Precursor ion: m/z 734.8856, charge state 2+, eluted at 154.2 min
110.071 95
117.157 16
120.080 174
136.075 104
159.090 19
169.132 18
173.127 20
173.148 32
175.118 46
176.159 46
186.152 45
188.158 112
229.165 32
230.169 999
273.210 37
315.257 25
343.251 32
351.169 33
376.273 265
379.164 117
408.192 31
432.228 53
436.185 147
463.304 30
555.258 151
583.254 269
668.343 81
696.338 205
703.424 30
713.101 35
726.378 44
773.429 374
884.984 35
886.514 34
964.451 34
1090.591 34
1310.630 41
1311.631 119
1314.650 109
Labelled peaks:
120.08	immonium F
230.17	whole tag
351.17	a1
376.27	y1
379.16	b1
408.19	a2
436.19	b2
555.26	a3
583.25	b3
668.34	a4
696.34	b4
773.43	y5
886.51	y6
964.45	b7
1090.59	y8
Putative peptide: (tmt)-C(mmts)GFLPGNEK(tmt) [confident]
Modified residues: a TMT 6/10/11-plex tag on the N-terminus, methylthio (MMTS) blocking on C1 and a TMT 6/10/11-plex tag on K9 | Elemental formula: C59[13C]8H107N13[15N]2O17S2 | Monoisotopic mass: 1467.7620 Da | Mass error: -3.6 ppm | Cleavages seen: 6 of 8 | Neutral mass: 1467.757 Da

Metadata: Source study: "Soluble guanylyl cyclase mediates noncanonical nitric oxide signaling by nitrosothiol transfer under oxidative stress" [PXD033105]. Species listed for the study: Mus musculus and Rattus norvegicus. Cleaved with trypsin. The instrument used was Q Exactive HF.